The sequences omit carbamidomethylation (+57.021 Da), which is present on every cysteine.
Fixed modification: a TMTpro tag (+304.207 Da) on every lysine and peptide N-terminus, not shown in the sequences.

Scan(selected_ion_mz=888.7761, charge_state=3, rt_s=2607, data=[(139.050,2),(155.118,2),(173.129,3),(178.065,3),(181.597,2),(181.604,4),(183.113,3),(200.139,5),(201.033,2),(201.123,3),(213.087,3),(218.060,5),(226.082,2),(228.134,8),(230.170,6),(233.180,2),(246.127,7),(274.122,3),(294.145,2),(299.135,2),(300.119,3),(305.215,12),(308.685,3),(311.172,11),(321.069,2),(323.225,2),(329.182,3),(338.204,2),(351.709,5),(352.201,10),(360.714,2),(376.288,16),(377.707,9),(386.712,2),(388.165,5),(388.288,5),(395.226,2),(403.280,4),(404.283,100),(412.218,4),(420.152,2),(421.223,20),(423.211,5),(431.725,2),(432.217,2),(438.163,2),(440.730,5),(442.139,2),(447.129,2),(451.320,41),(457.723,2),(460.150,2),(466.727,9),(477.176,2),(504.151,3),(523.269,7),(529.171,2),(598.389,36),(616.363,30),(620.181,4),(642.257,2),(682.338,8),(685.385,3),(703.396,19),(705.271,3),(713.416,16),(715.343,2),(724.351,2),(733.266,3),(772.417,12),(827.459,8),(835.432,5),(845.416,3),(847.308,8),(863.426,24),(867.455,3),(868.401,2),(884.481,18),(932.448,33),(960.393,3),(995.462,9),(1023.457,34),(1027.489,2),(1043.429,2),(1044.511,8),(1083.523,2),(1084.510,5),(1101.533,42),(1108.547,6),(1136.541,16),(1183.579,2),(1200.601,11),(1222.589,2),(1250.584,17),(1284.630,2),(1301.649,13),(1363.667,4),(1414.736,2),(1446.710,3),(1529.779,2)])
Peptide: VPDSCCINITVGCGNDFK [secure]
Molecular formula: C100[13C]14H184N26[15N]4O36S3 | Calculated monoisotopic mass: 2663.3003 Da | Intensity explained: 72% | Bonds covered: 16 of 17 | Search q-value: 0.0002 | Protein match: CD63 antigen (Cd63, P41731)
Peak assignments: int. TV-CO 173.129; int. TV-H2O 183.113; int. IN-CO 200.139; int. TV 201.123; int. PD 213.087; int. GC 218.060; int. IN 228.134; int. CI-CO 246.127; int. CI 274.122; int. PDS 300.119; cleaved tag 305.215; int. NIT-H2O 311.172; int. CC 321.069; int. NIT 329.182; a1 376.288; int. CIN 388.165; b1 404.283; int. CGND 447.129; y1 451.320; int. PDSC 460.150; y2 598.389; b3 616.363; int. PDSCC 620.181; b4-H2O 685.385; b4 703.396; y3 713.416; int. PDSCCI 733.266; y4 827.459; a5 835.432; b5-H2O 845.416; b5 863.426; y5-NH3 867.455; y5 884.481; a6 995.462; b6 1023.457; y6-NH3 1027.489; y6 1044.511; y7-H2O 1083.523; y7-NH3 1084.510; y7 1101.533; a7 1108.547; b7 1136.541; y8-NH3 1183.579; y8 1200.601; a8 1222.589; b8 1250.584; y9-NH3 1284.630; y9 1301.649; b9 1363.667; y10 1414.736; b10-H2O 1446.710

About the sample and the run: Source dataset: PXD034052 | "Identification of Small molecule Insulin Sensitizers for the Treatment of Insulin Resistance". In terms of species, the sample is from Mus musculus. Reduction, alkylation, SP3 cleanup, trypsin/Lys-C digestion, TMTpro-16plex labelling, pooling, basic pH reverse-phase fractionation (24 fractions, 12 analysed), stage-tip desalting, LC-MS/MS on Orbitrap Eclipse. Sample conditions: multiplex: pooled TMTpro-16plex channels of mixed experimental conditions. Proteins were proteolysed with trypsin. MS2 spectra: HCD, acquired on Orbitrap Eclipse.